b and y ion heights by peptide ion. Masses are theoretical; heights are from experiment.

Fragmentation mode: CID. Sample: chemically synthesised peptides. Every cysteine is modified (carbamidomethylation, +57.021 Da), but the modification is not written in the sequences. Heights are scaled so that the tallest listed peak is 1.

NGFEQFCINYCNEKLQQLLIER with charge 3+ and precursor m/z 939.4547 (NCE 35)
304.162(0.010) y2
319.140(0.090) b3
417.246(0.040) y3
448.183(0.040) b4
530.330(0.060) y4
570.859(0.040) y9^2+
576.241(0.030) b5
635.380(0.020) y10^2+
643.414(0.050) y5
692.401(0.060) y11^2+
723.310(0.050) b6
771.472(0.070) y6
772.417(0.230) y12^2+
853.948(0.210) y13^2+
883.340(0.100) b7
899.531(0.090) y7
902.875(0.070) b14^2+
910.970(0.680) y14^2+
959.417(0.030) b15^2+
967.512(0.300) y15^2+
996.424(0.040) b8
1012.615(0.060) y8
1047.527(0.950) y16^2+
1087.475(0.010) b17^2+
1110.467(0.020) b9
1121.061(1.000) y17^2+
1140.710(0.020) y9
1144.017(0.010) b18^2+
1185.091(0.600) y18^2+
1200.559(0.010) b19^2+
1249.612(0.890) y19^2+
1273.531(0.020) b10
1323.146(0.060) y20^2+

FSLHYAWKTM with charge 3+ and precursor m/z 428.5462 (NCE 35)
150.058(0.030) y1
190.104(0.040) y3^2+
235.108(0.180) b2
243.129(0.020) b4^2+
251.106(0.130) y2
324.661(0.040) b5^2+
360.179(0.050) b6^2+
379.201(0.060) y3
400.194(0.150) y6^2+
468.723(0.150) y7^2+
485.251(0.110) b4
517.266(0.090) b8^2+
525.266(0.700) y8^2+
565.280(0.240) y4
567.790(0.080) b9^2+
568.781(1.000) y9^2+
636.317(0.090) y5
719.351(0.010) b6
799.381(0.100) y6
905.430(0.030) b7

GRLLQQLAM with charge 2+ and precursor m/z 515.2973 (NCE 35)
150.058(0.020) y1
221.095(0.070) y2
327.214(0.010) b3
334.180(0.010) y3
405.253(0.100) b7^2+
440.772(1.000) b8^2+
462.238(0.040) y4
568.357(0.050) b5
590.297(0.020) y5
696.415(0.040) b6
809.499(0.140) b7
880.536(0.170) b8

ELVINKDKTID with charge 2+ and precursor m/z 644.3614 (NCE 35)
243.134(0.584) b2
247.129(0.157) y2
296.153(0.214) y5^2+
342.202(0.596) b3
348.177(0.067) y3
417.222(0.090) y7^2+
455.286(0.146) b4
470.777(0.056) b8^2+
473.764(0.292) y8^2+
476.271(0.180) y4
521.301(0.371) b9^2+
523.298(1.000) y9^2+
569.329(0.876) b5
577.843(0.730) b10^2+
579.840(0.348) y10^2+
591.298(0.292) y5
697.424(0.067) b6
719.393(0.292) y6
812.451(0.169) b7
833.436(0.888) y7
940.546(0.405) b8
946.520(0.809) y8
1041.594(0.202) b9
1045.589(0.191) y9

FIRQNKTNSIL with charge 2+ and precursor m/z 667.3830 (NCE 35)
261.160(0.020) b2
330.185(0.010) b5^2+
338.205(0.010) y6^2+
394.232(0.020) b6^2+
395.227(0.010) y7^2+
417.261(0.150) b3
444.756(0.020) b7^2+
446.261(0.030) y4
459.256(0.040) y8^2+
501.778(0.100) b8^2+
537.307(0.140) y9^2+
545.319(0.220) b4
547.309(0.040) y5
593.849(0.340) y10^2+
601.836(1.000) b10^2+
659.362(0.190) b5
675.404(0.010) y6
787.457(0.240) b6
789.446(0.040) y7
888.505(0.080) b7
917.505(0.040) y8
1002.548(0.060) b8
1073.606(0.030) y9
1202.664(0.010) b10

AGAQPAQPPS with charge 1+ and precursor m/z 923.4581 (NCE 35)
300.155(0.080) y3
328.162(0.020) b4
425.214(0.030) b5
428.214(0.030) y4
496.251(0.040) b6
596.304(0.370) y6
624.310(1.000) b7
721.363(0.090) b8
724.362(0.040) y7
795.400(0.040) y8
818.416(0.280) b9
852.421(0.010) y9

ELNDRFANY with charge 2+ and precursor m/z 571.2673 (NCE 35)
182.081(0.449) y1
243.134(0.116) b2
296.124(0.971) y2
357.177(0.029) b3
367.161(0.246) y3
423.709(0.058) b7^2+
450.204(0.072) y7^2+
472.204(1.000) b4
480.730(0.913) b8^2+
506.746(0.029) y8^2+
514.230(0.348) y4
628.305(0.246) b5
670.331(0.130) y5
775.373(0.217) b6
785.358(0.174) y6
846.410(0.855) b7
899.401(0.551) y7
960.453(0.377) b8

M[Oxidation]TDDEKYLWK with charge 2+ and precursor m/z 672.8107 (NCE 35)
249.090(0.200) b2
333.192(0.700) y2
446.276(0.400) y3
479.144(0.300) b4
491.256(0.100) y7^2+
548.769(0.300) y8^2+
599.758(0.300) b9^2+
608.187(0.400) b5
609.340(1.000) y4
737.434(0.400) y5
866.477(0.500) y6
899.345(0.200) b7
981.504(0.400) y7
1012.429(0.600) b8
1096.531(0.500) y8
1197.579(0.100) y9
1198.509(0.400) b9

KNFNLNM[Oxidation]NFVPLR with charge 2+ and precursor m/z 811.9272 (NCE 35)
243.145(0.010) b2
288.203(0.010) y2
373.221(0.020) y6^2+
385.256(1.000) y3
390.214(0.030) b3
484.324(0.250) y4
504.257(0.010) b4
617.341(0.090) b5
631.393(0.090) y5
690.858(0.020) y11^2+
724.871(0.010) b12^2+
731.383(0.060) b6
745.436(0.180) y6
747.880(0.090) y12^2+
878.419(0.020) b7
892.471(0.110) y7
992.462(0.030) b8
1006.514(0.360) y8
1119.598(0.150) y9
1139.530(0.080) b9
1233.641(0.170) y10
1238.599(0.480) b10
1380.709(0.160) y11
1448.735(0.060) b12
1494.752(0.120) y12

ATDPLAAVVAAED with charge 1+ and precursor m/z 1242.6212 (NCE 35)
569.293(0.010) b6
603.298(0.010) y6
640.330(0.060) b7
674.336(0.030) y7
739.398(0.260) b8
745.373(0.020) y8
838.467(0.440) b9
909.504(0.530) b10
955.509(0.050) y10
980.541(0.740) b11
1109.584(1.000) b12

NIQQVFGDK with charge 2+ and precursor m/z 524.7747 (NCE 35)
228.134(0.190) b2
262.140(0.020) y2
319.161(0.130) y3
356.193(0.090) b3
411.211(0.100) y7^2+
466.230(0.180) y4
467.753(0.100) y8^2+
484.251(0.060) b4
565.298(0.090) y5
583.320(0.120) b5
693.357(0.240) y6
730.388(0.090) b6
787.410(0.020) b7
821.415(1.000) y7
902.437(0.050) b8

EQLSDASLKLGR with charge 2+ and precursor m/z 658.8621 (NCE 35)
232.140(0.200) y2
258.108(0.160) b2
337.221(0.010) y6^2+
345.224(0.360) y3
371.193(0.070) b3
372.740(0.170) y7^2+
430.253(0.060) y8^2+
458.225(0.010) b4
473.319(0.600) y4
530.311(0.690) y10^2+
573.251(0.070) b5
586.404(0.340) y5
594.341(0.170) y11^2+
644.289(0.050) b6
673.436(0.510) y6
731.321(0.030) b7
744.473(0.870) y7
844.405(0.060) b8
859.500(0.460) y8
946.532(1.000) y9
972.500(0.020) b9
1059.616(0.630) y10
1085.584(0.100) b10
1142.605(0.030) b11

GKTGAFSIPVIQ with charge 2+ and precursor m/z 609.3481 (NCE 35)
186.124(0.010) b2
260.160(0.170) y2
281.653(0.020) b6^2+
359.229(0.010) y3
415.230(0.060) b5
456.282(1.000) y4
479.771(0.050) b10^2+
536.313(0.260) b11^2+
562.298(0.140) b6
569.366(0.130) y5
580.837(0.350) y11^2+
649.330(0.110) b7
656.398(0.080) y6
762.414(0.810) b8
803.466(0.070) y7
859.467(0.020) b9
874.503(0.010) y8
931.525(0.010) y9
958.536(0.400) b10
1032.572(0.050) y10
1071.620(0.730) b11